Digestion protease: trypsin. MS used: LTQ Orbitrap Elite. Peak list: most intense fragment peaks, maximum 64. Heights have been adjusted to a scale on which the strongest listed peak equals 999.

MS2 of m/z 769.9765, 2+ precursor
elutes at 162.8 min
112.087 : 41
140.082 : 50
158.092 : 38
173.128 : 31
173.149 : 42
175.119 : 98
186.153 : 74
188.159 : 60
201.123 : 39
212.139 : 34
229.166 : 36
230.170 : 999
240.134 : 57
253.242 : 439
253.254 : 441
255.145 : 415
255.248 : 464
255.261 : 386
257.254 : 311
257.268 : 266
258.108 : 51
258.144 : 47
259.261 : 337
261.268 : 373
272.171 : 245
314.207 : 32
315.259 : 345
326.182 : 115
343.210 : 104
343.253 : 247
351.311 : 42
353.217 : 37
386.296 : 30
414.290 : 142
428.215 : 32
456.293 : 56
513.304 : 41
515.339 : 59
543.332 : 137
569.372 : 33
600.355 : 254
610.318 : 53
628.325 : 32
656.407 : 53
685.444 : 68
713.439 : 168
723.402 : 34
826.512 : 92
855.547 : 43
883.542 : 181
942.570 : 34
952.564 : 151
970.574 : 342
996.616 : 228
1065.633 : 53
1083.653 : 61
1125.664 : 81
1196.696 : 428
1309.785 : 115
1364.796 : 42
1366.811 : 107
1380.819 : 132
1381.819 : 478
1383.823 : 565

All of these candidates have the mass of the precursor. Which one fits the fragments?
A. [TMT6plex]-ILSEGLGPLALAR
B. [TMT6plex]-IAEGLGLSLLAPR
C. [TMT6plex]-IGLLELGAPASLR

Answer: B

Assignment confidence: high, 99%
Assigned peaks: {"imm(R-NH3)": 112.087, "y1-NH3": 158.092, "y1": 175.119, "cleaved tag": 230.170, "int GLS-H2O": 240.134, "y2-NH3": 255.145, "int AEG": 258.108, "int GLS": 258.144, "y2": 272.171, "int LSL": 314.207, "a1": 315.259, "y3-NH3": 326.182, "y3": 343.210, "b1": 343.253, "a2": 386.296, "b2": 414.290, "y4": 456.293, "a3": 515.339, "b3": 543.332, "y5": 569.372, "b4": 600.355, "y6": 656.407, "a5": 685.444, "b5": 713.439, "y8": 826.512, "a7": 855.547, "b7": 883.542, "b8-H2O": 952.564, "b8": 970.574, "y10": 996.616, "b9": 1083.653, "y11": 1125.664, "y12": 1196.696}